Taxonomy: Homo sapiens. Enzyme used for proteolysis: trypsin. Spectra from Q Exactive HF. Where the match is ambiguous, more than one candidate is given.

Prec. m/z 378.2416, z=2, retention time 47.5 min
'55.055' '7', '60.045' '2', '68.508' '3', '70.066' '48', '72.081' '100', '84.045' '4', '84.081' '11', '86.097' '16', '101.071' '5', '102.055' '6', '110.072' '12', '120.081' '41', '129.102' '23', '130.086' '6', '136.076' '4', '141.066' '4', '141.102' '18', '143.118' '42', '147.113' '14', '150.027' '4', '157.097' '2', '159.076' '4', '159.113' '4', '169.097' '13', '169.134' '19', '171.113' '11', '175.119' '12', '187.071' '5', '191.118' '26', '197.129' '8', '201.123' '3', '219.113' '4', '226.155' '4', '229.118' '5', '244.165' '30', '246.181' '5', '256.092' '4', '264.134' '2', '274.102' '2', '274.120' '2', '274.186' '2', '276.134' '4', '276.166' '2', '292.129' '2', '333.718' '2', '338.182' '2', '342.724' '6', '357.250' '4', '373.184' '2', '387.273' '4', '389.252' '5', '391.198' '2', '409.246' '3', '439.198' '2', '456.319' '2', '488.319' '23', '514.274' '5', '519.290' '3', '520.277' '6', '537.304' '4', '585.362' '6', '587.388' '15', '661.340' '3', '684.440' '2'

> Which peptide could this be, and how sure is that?
APVTLVR (prob. 0.99)

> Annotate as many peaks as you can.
{"72.081": "imm. V", "70.066": "imm. P", "488.319": "y4+", "169.134": "int(PV-CO)", "141.102": "a2+", "86.097": "imm. L/I", "587.388": "y5+", "169.097": "b2+", "175.119": "y1+", "197.129": "int(PV)", "342.724": "y6++", "387.273": "y3+", "201.123": "int(VT)", "274.186": "y2+", "333.718": "y6-H2O++", "684.440": "y6+"}

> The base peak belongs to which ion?
m/z 72.081 corresponds to imm. V, i.e. the immonium ion of valine.

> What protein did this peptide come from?
Ly6/PLAUR domain-containing protein 5 (LYPD5, Q6UWN5), residues 68 to 74.

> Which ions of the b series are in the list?
b2.

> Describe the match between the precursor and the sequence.
Taking 378.2423 as the calculated m/z, the error equals -2.0 ppm.